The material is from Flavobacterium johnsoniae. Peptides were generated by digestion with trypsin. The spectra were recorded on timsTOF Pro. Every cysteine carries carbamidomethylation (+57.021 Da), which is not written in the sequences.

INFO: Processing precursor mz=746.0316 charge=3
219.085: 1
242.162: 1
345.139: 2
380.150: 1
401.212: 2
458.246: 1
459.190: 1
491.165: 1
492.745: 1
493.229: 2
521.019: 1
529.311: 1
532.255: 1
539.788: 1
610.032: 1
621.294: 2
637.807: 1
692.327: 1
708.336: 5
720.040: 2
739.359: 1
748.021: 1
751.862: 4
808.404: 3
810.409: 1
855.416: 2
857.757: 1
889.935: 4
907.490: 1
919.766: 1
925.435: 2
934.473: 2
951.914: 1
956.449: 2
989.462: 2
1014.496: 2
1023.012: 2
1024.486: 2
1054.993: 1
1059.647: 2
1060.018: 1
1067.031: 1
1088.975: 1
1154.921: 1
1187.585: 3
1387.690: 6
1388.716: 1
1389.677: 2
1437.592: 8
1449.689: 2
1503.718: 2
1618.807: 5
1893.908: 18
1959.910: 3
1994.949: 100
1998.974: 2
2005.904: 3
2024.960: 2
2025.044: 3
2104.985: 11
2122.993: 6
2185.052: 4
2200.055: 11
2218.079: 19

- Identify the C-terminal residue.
  Lysine (K).

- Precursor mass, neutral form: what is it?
  2235.073 Da. Working: subtract the proton mass 1.00728 from the m/z, then multiply by 3.

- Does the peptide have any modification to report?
  No reportable modification.

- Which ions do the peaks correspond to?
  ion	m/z
y4	529.311
y9++	637.807
y10	1387.690
y11++	751.862
y12++	808.404
y13++	889.935
y15	1994.949
y16	2122.993
y16+++	708.336
y15-NH3++	989.462
y16-H2O	2104.985
int(QTD)	345.139
int(TDYI)	493.229

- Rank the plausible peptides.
  LQTDYIDLYQMHWPERK - almost certain